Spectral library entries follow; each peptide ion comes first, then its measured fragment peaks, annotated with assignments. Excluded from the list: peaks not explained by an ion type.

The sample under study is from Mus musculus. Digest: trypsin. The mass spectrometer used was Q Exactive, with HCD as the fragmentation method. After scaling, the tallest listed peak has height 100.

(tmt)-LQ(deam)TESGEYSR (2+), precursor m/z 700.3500
102.0555	6	imm(E)
112.0874	9	imm(R-NH3)
136.0759	40	imm(Y)
157.1085	3	y1-H2O
158.0925	20	y1-NH3
175.1191	43	y1
187.0718	4	int GE
223.1080	5	int YS-CO
230.1704	100	intact tag
245.1245	13	y2-NH3
251.1026	5	int YS
262.1514	6	y2
274.1038	7	int ESG
315.2596	24	a1
343.2545	28	b1
407.2036	4	y3-H2O
408.1873	9	y3-NH3
425.2143	33	y3
444.3029	8	a2
472.2970	28	b2
555.3328	3	b3-H2O
573.3440	9	b3
611.2783	5	y5
674.3924	6	a4
680.3022	4	y6-H2O
691.3433	8	parent-H2O^2
698.3112	24	y6
702.3876	17	b4
789.4193	8	b5
827.3529	5	y7
828.4334	4	b6-H2O
846.4402	16	b6
928.4006	17	y8
947.4905	12	a7
975.4844	34	b7
1039.4348	5	y9-H2O
1057.4459	11	y9
1138.5459	4	b8
Assignment confidence: 0.99

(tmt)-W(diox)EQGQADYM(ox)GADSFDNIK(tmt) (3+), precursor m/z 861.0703
101.0715	5	imm(Q)
120.0812	11	imm(F)
136.0758	50	imm(Y)
177.0695	3	int M(ox)G-CO
186.0874	8	int QG
187.0712	3	int AD
203.0665	6	int DS
205.0642	9	int M(ox)G
207.1129	3	int SF-CO
230.1703	33	intact tag
235.1079	2	int SF
263.1025	2	int FD
276.1013	5	int M(ox)GA
311.1060	4	int YM(ox)
350.1355	3	int ADY
359.2497	4	y1-NH3
376.2759	100	y1
420.2458	5	a1
448.2410	7	b1
489.3602	19	y2
549.2872	6	a2
577.2823	14	b2
586.3784	3	y3-NH3
603.4023	23	y3
677.3447	3	a3
705.3405	25	b3
718.4288	19	y4
762.3621	10	b4
865.4961	7	y5
873.3998	3	b5-NH3
890.4194	20	b5
952.5298	6	y6
961.4568	10	b6
1050.5339	3	y7-NH3
1067.5574	3	y7
1076.4845	24	b7
1239.5536	3	b8
Assignment confidence: 0.90